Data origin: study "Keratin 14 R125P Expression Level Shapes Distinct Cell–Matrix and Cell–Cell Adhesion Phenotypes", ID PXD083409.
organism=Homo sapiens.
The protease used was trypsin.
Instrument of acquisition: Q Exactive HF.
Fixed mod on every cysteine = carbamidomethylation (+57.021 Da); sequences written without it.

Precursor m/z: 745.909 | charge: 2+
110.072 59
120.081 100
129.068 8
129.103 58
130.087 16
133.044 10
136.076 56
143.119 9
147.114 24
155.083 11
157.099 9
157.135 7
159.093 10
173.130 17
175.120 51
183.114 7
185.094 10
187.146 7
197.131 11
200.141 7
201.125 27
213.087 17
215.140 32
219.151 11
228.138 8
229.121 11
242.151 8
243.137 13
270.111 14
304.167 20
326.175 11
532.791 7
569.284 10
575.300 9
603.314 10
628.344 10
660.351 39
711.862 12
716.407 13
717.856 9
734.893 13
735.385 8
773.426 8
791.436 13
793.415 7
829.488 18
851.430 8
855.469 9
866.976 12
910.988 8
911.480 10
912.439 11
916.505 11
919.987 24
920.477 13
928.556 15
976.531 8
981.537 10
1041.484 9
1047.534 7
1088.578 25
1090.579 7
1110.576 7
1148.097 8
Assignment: GVFVCVLLDQGGVK [99%]
PTMs: only the fixed ones
Molecular formula: C67H111N17O19S
Stretches of unproven order: G1-V2, D9-V13
Explained peaks:
110.072 59 n/a
120.081 100 imm(F)
129.068 8 n/a
129.103 58 a2
130.087 16 y1-NH3
133.044 10 imm(C(cam))
136.076 56 n/a
143.119 9 n/a
147.114 24 y1
155.083 11 n/a
157.099 9 b2
157.135 7 n/a
159.093 10 n/a
173.130 17 n/a
175.120 51 n/a
183.114 7 n/a
185.094 10 n/a
187.146 7 n/a
197.131 11 n/a
200.141 7 n/a
201.125 27 n/a
213.087 17 n/a
215.140 32 n/a
219.151 11 n/a
228.138 8 n/a
229.121 11 n/a
242.151 8 n/a
243.137 13 n/a
270.111 14 n/a
304.167 20 b3
326.175 11 n/a
532.791 7 n/a
569.284 10 n/a
575.300 9 n/a
603.314 10 y6
628.344 10 n/a
660.351 39 n/a
711.862 12 n/a
716.407 13 y7
717.856 9 n/a
734.893 13 n/a
735.385 8 n/a
773.426 8 n/a
791.436 13 n/a
793.415 7 n/a
829.488 18 y8
851.430 8 n/a
855.469 9 n/a
866.976 12 n/a
910.988 8 n/a
911.480 10 n/a
912.439 11 n/a
916.505 11 n/a
919.987 24 n/a
920.477 13 n/a
928.556 15 y9
976.531 8 n/a
981.537 10 n/a
1041.484 9 n/a
1047.534 7 n/a
1088.578 25 y10
1090.579 7 n/a
1110.576 7 n/a
1148.097 8 n/a